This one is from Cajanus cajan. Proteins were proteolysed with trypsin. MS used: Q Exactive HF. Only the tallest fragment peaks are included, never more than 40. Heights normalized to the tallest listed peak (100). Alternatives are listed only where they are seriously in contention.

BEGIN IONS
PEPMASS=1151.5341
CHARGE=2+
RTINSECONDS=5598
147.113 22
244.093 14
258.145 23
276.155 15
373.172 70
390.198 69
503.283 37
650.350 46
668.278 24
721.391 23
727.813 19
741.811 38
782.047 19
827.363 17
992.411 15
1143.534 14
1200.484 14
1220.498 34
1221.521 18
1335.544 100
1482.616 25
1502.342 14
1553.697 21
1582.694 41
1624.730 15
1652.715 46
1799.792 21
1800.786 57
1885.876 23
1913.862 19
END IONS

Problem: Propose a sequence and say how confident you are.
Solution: AGEEYGGGRDLN(deam)DFVAFINEK
Chance of being right: 95%

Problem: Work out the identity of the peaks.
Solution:
m/z 1335.544: b13
m/z 373.172: y3-NH3
m/z 390.198: y3
m/z 1652.715: b16
m/z 650.350: y5
m/z 741.811: b14 2+
m/z 503.283: y4
m/z 1482.616: b14
m/z 668.278: b13 2+
m/z 258.145: y2-H2O
m/z 721.391: y6
m/z 147.113: y1
m/z 1799.792: b17
m/z 992.411: b10
m/z 276.155: y2
m/z 1624.730: a16
m/z 244.093: internal NE

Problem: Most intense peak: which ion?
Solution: m/z 1335.544 is labelled b13, which refers to the first 13 residues (AGEEYGGGRDLND), charge 1+.